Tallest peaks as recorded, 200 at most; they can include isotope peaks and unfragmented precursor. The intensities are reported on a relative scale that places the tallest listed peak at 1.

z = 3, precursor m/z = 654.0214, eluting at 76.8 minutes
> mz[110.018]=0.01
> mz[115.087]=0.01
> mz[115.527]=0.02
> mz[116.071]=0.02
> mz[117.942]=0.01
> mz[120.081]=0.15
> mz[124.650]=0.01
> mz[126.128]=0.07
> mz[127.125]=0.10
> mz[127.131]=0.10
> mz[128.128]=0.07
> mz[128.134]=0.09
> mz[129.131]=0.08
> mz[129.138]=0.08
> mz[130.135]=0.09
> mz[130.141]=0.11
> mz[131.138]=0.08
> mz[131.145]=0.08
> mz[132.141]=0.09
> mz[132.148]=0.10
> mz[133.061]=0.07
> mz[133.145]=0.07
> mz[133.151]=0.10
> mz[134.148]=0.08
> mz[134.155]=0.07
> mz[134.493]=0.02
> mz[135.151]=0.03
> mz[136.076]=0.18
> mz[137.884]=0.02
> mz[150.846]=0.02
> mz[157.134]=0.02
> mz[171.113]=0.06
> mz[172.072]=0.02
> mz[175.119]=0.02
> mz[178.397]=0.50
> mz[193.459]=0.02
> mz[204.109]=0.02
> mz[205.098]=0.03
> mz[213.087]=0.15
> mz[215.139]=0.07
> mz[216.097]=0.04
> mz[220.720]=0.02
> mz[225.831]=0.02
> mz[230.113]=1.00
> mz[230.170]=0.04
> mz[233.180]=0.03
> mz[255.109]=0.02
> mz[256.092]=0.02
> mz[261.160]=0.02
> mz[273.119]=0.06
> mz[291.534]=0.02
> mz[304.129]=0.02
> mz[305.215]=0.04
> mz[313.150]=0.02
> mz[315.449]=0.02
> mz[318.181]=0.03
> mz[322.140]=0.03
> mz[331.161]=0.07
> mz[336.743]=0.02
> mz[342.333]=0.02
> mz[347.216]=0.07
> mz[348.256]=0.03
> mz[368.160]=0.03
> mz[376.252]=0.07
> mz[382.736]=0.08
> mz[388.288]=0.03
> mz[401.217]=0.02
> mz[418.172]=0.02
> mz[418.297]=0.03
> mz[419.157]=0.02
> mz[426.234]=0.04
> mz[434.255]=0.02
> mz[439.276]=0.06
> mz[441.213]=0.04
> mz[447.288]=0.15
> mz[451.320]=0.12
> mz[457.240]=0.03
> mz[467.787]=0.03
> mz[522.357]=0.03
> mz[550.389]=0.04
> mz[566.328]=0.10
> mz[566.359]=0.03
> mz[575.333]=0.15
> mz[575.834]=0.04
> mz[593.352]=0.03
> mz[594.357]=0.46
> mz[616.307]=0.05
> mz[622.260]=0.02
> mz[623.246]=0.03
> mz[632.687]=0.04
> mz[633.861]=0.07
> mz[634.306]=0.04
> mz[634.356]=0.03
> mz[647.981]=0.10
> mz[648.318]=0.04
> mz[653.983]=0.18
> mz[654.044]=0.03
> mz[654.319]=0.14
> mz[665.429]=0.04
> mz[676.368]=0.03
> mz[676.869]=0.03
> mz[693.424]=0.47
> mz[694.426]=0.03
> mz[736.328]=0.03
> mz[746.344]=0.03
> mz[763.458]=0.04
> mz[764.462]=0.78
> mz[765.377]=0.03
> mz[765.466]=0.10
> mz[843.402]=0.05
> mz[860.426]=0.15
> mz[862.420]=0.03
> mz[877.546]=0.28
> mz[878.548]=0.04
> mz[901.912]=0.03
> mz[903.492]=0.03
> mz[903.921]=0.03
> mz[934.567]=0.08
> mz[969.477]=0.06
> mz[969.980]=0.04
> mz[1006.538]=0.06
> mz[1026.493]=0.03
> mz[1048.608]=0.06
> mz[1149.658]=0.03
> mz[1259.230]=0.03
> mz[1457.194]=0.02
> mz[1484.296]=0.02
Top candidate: (+304.21)-AAFVAIGNTYGFLTPN, 99%
PTMs: a TMTpro tag on the N-terminus | Molecular formula: C86[13C]7H139N19[15N]2O25 | Calculated monoisotopic mass: 1959.0427 Da | Bonds covered: 11 of 15 | Organism: Saccharomyces cerevisiae | Neutral mass: 1959.042 Da | Cleavage: one end was not made by the enzyme
What each peak is: 230.113 -> y2, 331.161 -> y3, 1026.493 -> y9, 376.252 -> b1, 447.288 -> b2, 594.357 -> b3, 693.424 -> b4, 764.462 -> b5, 877.546 -> b6, 934.567 -> b7, 1048.608 -> b8, 1149.658 -> b9, 213.087 -> y2-NH3, 313.150 -> y3-H2O, 426.234 -> y4-H2O, 348.256 -> a1, 566.359 -> a3, 665.429 -> a4, 171.113 -> VA internal, 172.072 -> GN internal, 205.098 -> GF internal, 215.139 -> LT internal, 216.097 -> NT internal, 255.109 -> GNT-H2O internal, 261.160 -> FL internal, 273.119 -> GNT internal, 304.129 -> TYG-H2O internal, 318.181 -> AFV internal, 322.140 -> TYG internal, 368.160 -> YGF internal, 120.081 -> immonium F, 136.076 -> immonium Y, 305.215 -> tag ion, 126.128 -> reporter, 127.125 -> reporter, 127.131 -> reporter, 128.128 -> reporter, 128.134 -> reporter, 129.131 -> reporter, 129.138 -> reporter, 130.135 -> reporter, 130.141 -> reporter, 131.138 -> reporter, 131.145 -> reporter, 132.141 -> reporter, 132.148 -> reporter, 133.145 -> reporter, 133.151 -> reporter, 134.148 -> reporter, 134.155 -> reporter, 135.151 -> reporter, 694.426 -> b4 iso1, 765.466 -> b5 iso1, 878.548 -> b6 iso1

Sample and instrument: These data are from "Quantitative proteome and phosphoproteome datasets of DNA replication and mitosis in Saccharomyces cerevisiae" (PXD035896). This sample is of Saccharomyces cerevisiae origin. The sample: strain: W303; material: cells; genotype: wild type; medium: YEPD (yeast extract, peptone, glucose); method: TMT isobaric labelling. Cleaved with trypsin. Method used for fragmentation: HCD.